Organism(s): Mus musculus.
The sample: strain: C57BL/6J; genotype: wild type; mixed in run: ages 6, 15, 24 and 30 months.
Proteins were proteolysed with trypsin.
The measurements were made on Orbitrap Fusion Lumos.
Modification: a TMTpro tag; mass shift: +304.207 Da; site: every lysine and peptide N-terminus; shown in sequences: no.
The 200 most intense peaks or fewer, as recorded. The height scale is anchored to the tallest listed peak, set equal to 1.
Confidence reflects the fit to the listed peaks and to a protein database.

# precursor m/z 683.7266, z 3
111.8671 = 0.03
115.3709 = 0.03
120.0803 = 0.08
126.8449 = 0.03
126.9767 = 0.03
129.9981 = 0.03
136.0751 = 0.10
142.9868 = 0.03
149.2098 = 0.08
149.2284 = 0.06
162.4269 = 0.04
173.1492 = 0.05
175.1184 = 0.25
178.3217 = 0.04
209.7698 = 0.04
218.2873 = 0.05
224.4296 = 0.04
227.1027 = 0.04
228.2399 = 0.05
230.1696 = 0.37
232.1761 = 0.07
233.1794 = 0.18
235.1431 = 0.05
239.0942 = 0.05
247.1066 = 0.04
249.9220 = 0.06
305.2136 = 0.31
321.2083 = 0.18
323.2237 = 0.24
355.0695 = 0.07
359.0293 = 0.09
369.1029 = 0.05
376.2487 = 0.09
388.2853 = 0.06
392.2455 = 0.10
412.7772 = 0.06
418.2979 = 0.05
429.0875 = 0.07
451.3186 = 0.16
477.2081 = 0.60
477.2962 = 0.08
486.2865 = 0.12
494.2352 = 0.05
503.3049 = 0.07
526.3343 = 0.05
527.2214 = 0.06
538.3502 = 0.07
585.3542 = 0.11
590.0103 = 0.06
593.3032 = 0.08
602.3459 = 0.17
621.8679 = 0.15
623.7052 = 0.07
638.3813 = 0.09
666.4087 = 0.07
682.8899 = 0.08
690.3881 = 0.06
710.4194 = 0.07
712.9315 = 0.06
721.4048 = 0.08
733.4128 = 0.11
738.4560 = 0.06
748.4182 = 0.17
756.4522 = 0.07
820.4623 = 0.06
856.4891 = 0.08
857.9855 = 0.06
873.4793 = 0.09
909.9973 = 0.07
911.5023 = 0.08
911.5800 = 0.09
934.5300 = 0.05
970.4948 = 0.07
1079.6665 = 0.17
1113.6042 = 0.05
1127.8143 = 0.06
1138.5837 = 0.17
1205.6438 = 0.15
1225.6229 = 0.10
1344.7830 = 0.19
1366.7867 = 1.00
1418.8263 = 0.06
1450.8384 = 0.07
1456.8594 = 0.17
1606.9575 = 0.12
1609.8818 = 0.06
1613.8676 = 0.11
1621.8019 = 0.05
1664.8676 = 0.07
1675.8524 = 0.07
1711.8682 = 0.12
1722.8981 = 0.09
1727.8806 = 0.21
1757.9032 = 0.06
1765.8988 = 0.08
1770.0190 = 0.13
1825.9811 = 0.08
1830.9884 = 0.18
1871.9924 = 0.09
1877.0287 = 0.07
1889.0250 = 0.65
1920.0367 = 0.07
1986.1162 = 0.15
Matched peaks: immonium Y at 136.0751 | y1 at 175.1184 | cleaved tag at 305.2136 | b1 at 392.2455 | b2^2 at 412.7772 | y3-NH3 at 477.2081 | y3 at 494.2352 | y4 at 593.3032 | b6^2 at 621.8679 | y11-H2O^2 at 820.4623 | b3 at 911.5800 | y7 at 970.4948 | b5 at 1079.6665 | y9 at 1138.5837 | y10 at 1225.6229 | b8 at 1456.8594
Sequence: SKSPAYTLVW(+31.99)TR - 90%
Modifications: dioxidation on W10; Calculated mass: 2048.1552 Da; Error: +1.4 ppm; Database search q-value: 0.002; Protein's organism: Mus musculus; Residues the ladder does not order: P4-A5, T7-L8, W10-T11